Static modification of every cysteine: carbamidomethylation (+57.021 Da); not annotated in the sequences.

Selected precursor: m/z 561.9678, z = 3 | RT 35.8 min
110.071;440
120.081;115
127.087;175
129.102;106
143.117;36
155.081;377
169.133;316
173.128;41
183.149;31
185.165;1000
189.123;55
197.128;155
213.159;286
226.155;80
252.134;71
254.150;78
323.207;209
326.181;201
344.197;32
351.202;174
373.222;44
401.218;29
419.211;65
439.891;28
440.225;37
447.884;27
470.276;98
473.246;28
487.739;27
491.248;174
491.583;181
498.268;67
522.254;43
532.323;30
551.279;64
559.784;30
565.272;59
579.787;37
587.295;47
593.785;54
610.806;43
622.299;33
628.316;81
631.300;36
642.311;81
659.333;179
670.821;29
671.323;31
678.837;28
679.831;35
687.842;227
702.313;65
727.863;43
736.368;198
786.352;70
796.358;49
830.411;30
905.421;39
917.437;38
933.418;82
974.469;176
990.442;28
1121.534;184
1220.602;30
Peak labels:
189.12 y2
326.18 y3
473.25 y4
587.30 y5
702.31 y6
830.41 y7
917.44 y8
974.47 y9
487.74 y9(2+)
1121.53 y10
1220.60 y11
610.81 y11(2+)
659.33 y12(2+)
687.84 y13(2+)
736.37 y14(2+)
491.25 y14(3+)
213.16 b2
678.84 y13-18(2+)
727.86 y14-17(2+)
185.17 a2
127.09 int. PG-28
155.08 int. PG
169.13 int. VP-28
197.13 int. VP
252.13 int. PGP
254.15 int. VPG
344.20 int. PVF
351.20 int. VPGP
401.22 int. GPVF
498.27 int. PGPVF
110.07 Imm-H
120.08 Imm-F
491.58 y14(3+) isotope
Peptide matches: {"LVPGPVFGSKDNFHGL": 0.99}
PTMs: none | Elemental formula: C79H118N20O21 | Matched intensity: 75% | Backbone bonds with an ion: 13 of 15 | Protein match: Vesicular integral-membrane protein VIP36 (LMAN2, Q12907) | Protein positions: 142-157 | Measured neutral mass: 1682.882 Da

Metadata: Origin (species): Homo sapiens. Recorded for this sample: material: urine; clinical group: healthy; extract: protein fraction (ultrafiltration retentate, digested); fraction: fraction 6; method: LC-MS/MS, Q Exactive. Frag. method: HCD.